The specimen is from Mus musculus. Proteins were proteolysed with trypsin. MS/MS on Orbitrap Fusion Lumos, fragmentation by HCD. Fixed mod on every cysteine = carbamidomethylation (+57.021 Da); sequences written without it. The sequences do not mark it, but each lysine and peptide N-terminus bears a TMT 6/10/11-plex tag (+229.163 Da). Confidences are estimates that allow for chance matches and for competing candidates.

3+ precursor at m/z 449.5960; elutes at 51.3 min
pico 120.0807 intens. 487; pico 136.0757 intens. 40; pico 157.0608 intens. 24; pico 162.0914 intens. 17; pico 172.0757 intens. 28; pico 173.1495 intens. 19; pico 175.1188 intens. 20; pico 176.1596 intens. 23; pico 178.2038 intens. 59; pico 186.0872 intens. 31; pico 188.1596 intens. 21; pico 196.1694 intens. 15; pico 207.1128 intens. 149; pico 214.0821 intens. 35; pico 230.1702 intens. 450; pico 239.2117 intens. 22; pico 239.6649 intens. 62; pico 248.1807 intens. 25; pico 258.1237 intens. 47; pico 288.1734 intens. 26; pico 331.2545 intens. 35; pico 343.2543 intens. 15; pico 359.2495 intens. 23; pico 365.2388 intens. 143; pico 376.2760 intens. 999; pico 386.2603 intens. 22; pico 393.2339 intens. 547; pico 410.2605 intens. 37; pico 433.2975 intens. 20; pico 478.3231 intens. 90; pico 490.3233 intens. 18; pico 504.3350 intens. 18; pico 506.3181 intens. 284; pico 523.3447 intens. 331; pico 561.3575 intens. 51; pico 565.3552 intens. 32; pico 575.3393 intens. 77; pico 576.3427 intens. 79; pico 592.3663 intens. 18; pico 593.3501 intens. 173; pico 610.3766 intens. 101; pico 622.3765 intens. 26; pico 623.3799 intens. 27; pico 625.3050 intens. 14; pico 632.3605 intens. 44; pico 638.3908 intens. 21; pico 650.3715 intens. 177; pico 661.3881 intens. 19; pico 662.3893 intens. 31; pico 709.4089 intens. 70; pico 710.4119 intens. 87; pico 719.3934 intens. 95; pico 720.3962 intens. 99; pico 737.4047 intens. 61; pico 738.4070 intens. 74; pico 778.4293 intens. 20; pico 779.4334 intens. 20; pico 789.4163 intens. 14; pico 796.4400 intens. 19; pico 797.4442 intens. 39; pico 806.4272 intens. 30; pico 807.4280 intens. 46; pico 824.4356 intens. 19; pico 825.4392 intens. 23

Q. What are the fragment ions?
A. y(1) (376.2760); y(2) (523.3447); y(3) (610.3766); b(1) (393.2339); b(2) (506.3181); b(3) (593.3501); b(4) (650.3715); b(5) (737.4047); b(6) (824.4356); y(1)-NH3 (359.2495); y(3)-H2O (592.3663); b(3)-H2O (575.3393); b(4)-H2O (632.3605); b(5)-H2O (719.3934); b(6)-H2O (806.4272); a(1) (365.2388); a(2) (478.3231); a(3) (565.3552); a(4) (622.3765); a(5) (709.4089); a(6) (796.4400); F immonium (120.0807); Y immonium (136.0757); cleaved tag (230.1702)

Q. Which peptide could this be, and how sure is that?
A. YISGSSFK - near certain, 99%

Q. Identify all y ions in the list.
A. y1, y2 and y3.

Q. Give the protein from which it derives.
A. Estradiol 17 beta-dehydrogenase 5 (Akr1c6, P70694), residues 305 to 312.